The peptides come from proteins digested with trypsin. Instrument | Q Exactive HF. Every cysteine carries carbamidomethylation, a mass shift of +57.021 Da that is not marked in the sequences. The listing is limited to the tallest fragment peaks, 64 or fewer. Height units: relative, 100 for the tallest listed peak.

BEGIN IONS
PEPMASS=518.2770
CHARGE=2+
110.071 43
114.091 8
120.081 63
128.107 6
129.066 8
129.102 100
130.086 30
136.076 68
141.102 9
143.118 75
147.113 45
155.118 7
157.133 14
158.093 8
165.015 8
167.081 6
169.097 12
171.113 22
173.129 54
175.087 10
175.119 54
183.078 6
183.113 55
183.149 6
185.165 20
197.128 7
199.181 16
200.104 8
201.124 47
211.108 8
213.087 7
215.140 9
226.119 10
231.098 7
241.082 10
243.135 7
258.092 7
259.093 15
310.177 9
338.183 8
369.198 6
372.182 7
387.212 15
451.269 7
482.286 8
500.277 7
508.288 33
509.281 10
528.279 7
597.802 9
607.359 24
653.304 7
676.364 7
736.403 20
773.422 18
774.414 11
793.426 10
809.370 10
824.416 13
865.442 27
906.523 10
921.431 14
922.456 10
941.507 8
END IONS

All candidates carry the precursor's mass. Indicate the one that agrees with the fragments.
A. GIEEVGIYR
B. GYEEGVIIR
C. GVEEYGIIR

Candidate A. Matched b and y ion counts: 8 for A, 1 for B and 1 for C.

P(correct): 0.99
Marked peaks: immonium Y at 136.08, a2 at 143.12, y1-NH3 at 158.09, b2 at 171.11, y1 at 175.12, y2 at 338.18, y3 at 451.27, y4 at 508.29, p-H2O++ at 509.28, y5 at 607.36, y6 at 736.40, y7 at 865.44